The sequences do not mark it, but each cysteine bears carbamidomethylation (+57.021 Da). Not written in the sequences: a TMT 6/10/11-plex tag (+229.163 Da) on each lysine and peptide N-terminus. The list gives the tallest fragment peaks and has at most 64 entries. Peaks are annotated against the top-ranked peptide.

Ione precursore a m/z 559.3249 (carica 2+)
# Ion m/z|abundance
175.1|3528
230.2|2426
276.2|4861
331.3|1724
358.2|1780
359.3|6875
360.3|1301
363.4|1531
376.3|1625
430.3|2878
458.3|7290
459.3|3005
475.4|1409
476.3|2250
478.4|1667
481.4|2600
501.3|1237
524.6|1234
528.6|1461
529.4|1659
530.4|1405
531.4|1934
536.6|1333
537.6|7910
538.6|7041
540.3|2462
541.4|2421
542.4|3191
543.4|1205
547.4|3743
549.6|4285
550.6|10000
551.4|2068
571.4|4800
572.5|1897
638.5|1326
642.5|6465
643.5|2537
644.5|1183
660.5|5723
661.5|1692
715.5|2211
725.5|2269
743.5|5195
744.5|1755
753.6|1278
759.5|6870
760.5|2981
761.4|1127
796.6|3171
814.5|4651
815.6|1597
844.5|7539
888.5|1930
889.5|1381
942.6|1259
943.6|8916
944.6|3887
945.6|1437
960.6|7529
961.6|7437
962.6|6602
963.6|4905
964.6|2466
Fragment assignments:
- 175.1: y1
- 476.3: y4
- 547.4: y5
- 660.5: y6
- 759.5: y7
- 359.3: b1
- 458.3: b2
- 571.4: b3
- 642.5: b4
- 743.5: b5
- 814.5: b6
- 943.6: b7
- 358.2: y3-NH3
- 725.5: b5-H2O
- 331.3: a1
- 430.3: a2
- 715.5: a5
- 550.6: precursor-H2O(2+)
- 360.3: b1 M+1
- 459.3: b2 M+1
- 572.5: b3 M+1
- 643.5: b4 M+1
- 661.5: y6 M+1
- 744.5: b5 M+1
- 760.5: y7 M+1
- 815.6: b6 M+1
- 944.6: b7 M+1
Sequences that fit:
1. EVIATAER, probability 99%
Precursor mass error: +1.0 ppm; Intensity explained: 50%; Bonds covered: 7 of 7; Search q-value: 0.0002; From protein: UDP-glucose 4-epimerase (Synpcc7942_0320, Q31RG7); Protein positions: 266-273; Order taken from the database: none

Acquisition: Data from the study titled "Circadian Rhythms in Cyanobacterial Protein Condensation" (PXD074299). In terms of species, the sample is from Synechococcus elongatus PCC 7942 = FACHB-805. Proteins were cut into peptides with trypsin. Fragmentation: CID; instrument: Orbitrap Fusion Lumos. Fragment tolerance: 0.5 m/z.